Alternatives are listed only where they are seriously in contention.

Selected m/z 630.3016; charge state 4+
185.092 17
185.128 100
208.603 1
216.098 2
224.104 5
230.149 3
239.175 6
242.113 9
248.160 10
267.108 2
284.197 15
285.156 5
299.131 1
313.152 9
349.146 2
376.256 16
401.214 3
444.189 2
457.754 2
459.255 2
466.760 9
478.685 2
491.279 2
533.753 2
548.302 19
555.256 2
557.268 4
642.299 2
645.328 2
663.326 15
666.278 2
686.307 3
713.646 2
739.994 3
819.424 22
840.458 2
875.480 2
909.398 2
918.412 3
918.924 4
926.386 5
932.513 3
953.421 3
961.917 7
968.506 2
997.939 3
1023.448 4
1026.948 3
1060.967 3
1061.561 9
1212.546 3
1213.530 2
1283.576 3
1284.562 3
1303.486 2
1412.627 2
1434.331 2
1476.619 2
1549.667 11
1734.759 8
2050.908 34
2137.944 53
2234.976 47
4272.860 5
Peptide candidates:
1. AIVPSGASTGQHEAC(triox)ELRDGDKTK (fairly high)
Modifications: trioxidation on C15
Theoretical neutral mass: 2517.1765 Da
Precursor error: +0.3 ppm
Matched intensity: 85%
Cleavages seen: 19 of 23
Identified fragments: internal PS (185.092); b2 (185.128); internal SGA (216.098); internal PSG-H2O (224.104); y2-H2O (230.149); internal PSG (242.113); y2 (248.160); internal HE (267.108); b3 (284.197); internal PSGA (313.152); y3 (376.256); y7-H2O^2 (401.214); y8-H2O^2 (457.754); y8^2 (466.760); y4 (491.279); y5 (548.302); y11^2 (642.299); y6-H2O (645.328); y6 (663.326); y7 (819.424); y16-H2O^2 (909.398); y16^2 (918.412); y8 (932.513); y17-NH3^2 (953.421); y17^2 (961.917); y20-NH3^2 (1060.967); y9 (1061.561); y10 (1212.546); y11 (1283.576); y12 (1412.627); y13 (1549.667); y15 (1734.759); y19 (2050.908); y20 (2137.944); y21 (2234.976)

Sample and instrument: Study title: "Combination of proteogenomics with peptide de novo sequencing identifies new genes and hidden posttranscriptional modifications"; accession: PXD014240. The sample comes from Sordaria macrospora. Proteogenomics study refining the genome annotation of the model fungus Sordaria macrospora by combining database searches, six-frame translation and de novo peptide sequencing. Wild-type mycelium was grown in different media (BMM, CM, SWG) and for different times (2 to 7 days) to cover developmental and physiological states, including detection of A-to-I RNA editing events. Recorded for this sample: strain: R19027 (wild type); genotype: wild type; genome: PRJNA391581; material: mycelium; time: 7 days; medium: BMM liquid medium; method: trypsin digestion, pH 8. The protein sample was treated with trypsin for digestion.